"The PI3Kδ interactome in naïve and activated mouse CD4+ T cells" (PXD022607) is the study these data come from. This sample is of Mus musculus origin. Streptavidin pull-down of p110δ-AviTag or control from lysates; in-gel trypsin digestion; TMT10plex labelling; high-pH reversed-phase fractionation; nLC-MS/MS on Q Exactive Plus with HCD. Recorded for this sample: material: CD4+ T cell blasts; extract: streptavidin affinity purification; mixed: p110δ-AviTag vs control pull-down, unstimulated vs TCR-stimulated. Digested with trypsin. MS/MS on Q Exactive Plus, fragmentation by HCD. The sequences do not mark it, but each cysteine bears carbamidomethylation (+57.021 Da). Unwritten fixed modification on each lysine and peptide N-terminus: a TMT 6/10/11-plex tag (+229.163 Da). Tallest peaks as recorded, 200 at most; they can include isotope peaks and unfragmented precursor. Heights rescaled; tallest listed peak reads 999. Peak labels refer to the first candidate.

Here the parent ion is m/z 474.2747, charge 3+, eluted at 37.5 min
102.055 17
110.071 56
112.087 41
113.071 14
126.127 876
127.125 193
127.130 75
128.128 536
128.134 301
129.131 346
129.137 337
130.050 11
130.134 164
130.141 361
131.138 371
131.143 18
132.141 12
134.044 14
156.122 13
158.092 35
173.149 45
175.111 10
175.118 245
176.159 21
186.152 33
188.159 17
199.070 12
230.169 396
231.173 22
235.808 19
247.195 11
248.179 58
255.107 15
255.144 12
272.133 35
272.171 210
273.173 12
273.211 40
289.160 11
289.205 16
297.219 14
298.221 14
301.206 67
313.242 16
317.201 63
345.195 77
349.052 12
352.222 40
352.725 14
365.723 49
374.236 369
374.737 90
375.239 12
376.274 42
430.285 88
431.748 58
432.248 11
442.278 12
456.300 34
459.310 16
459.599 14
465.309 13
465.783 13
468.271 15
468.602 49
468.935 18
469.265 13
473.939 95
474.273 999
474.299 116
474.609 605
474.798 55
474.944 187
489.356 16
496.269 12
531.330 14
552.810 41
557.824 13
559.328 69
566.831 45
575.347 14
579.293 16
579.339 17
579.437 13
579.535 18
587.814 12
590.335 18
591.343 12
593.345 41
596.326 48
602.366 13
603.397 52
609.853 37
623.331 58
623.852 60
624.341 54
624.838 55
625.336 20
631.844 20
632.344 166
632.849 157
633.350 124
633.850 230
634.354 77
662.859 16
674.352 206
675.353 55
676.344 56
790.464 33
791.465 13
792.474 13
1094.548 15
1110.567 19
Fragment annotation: y(1) +R (175.12); y(2) +N (289.16); y(4)^2+ +TK (374.24); y(5)^2+ +D (431.75); y(6)^2+ +E (496.27); y(7)^2+ +L (552.81); b(1) +S (317.20); b(2) +L (430.29); b(3) +E (559.33); b(4) +D (674.35); b(6)^2+ +TK (566.83); b(7)^2+ +N (623.85); y(1)-NH3 (158.09); y(2)-NH3 (272.13); y(4)-NH3^2+ (365.72); b(6)-H2O^2+ (557.82); a(1) (289.21); a(3) (531.33); parent-H2O^3+ (468.27); parent-NH3^3+ (468.60); parent^3+ (474.27); E immonium (102.06); R-NH3 immonium (112.09); tag ion (230.17); tag reporter (126.13); tag reporter (127.13); tag reporter (127.13); tag reporter (128.13); tag reporter (128.13); tag reporter (129.13); tag reporter (129.14); tag reporter (130.13); tag reporter (130.14); tag reporter (131.14); tag reporter (131.14); tag reporter isotope (132.14); tag ion isotope (231.17); y(4)^2+ isotope (374.74); y(4)^2+ 2nd isotope (375.24); y(5)^2+ isotope (432.25); parent-NH3^3+ isotope (468.94); parent-NH3^3+ 2nd isotope (469.27); parent^3+ isotope (474.61); parent^3+ 2nd isotope (474.94); b(4) isotope (675.35)
Best candidate: SLEDTKNR
P(correct): 0.99
Molecular formula: C54[13C]8H107N15[15N]2O20 | Monoisotopic mass: 1419.8087 Da | Explained intensity: 73% | Bond coverage: 6 of 7 | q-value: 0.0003 | Protein match: Keratin, type I cytoskeletal 9 (KRT9, P35527) | Taxon: Homo sapiens | Order taken from the database: T5-K6